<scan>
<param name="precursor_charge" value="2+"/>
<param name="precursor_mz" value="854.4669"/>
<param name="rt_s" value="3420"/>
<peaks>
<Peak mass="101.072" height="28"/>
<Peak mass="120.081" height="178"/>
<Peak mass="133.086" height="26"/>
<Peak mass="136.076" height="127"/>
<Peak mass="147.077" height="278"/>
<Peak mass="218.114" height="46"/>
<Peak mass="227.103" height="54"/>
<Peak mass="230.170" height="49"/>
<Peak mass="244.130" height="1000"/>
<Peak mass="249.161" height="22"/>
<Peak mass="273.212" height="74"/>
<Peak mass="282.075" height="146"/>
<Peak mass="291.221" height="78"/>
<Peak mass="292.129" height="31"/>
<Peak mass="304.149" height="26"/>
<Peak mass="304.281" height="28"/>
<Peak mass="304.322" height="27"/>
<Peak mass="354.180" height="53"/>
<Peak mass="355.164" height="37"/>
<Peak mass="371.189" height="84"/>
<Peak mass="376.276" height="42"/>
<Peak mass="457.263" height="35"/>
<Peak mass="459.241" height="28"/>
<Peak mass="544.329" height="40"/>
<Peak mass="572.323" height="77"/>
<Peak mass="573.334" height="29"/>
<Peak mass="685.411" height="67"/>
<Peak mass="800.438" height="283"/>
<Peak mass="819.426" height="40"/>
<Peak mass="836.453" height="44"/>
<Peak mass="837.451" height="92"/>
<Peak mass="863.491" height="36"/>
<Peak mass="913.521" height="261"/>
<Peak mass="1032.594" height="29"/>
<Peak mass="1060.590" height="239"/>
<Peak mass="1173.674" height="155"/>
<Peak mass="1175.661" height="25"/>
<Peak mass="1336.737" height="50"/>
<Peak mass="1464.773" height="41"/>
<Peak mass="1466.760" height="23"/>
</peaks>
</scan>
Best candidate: (+229.16)-DNIIDLFLYQPQ
Certainty: high
Modifications: a TMT 6/10/11-plex tag on the N-terminus
Precursor mass error: +6.4 ppm
Intensity explained: 76%
Cleavages seen: 10 of 11
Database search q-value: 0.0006
Neutral mass: 1706.919 Da
Cleavage: one end was not made by the enzyme
Order not fixed by the main ion series: D1-N2
Peak assignments: 101.072 [immonium Q], 120.081 [immonium F], 136.076 [immonium Y], 147.077 [y1], 227.103 [y2-NH3], 230.170 [cleaved tag], 244.130 [y2], 292.129 [internal-YQ], 354.180 [y3-H2O], 355.164 [y3-NH3], 459.241 [b2], 544.329 [a3], 572.323 [b3], 685.411 [b4], 800.438 [b5], 913.521 [b6], 1032.594 [a7], 1060.590 [b7], 1173.674 [b8], 1336.737 [b9]

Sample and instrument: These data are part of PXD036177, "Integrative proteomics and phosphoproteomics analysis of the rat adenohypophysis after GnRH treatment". Source species: Rattus norvegicus. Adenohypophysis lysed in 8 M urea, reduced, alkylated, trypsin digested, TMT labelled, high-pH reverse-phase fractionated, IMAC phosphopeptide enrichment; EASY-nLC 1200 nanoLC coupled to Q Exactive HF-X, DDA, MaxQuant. Experimental condition: material: adenohypophysis; multiplexed conditions: negative control and GnRH (gonadorelin) treated. For digestion, trypsin was used. Fragmentation used: HCD.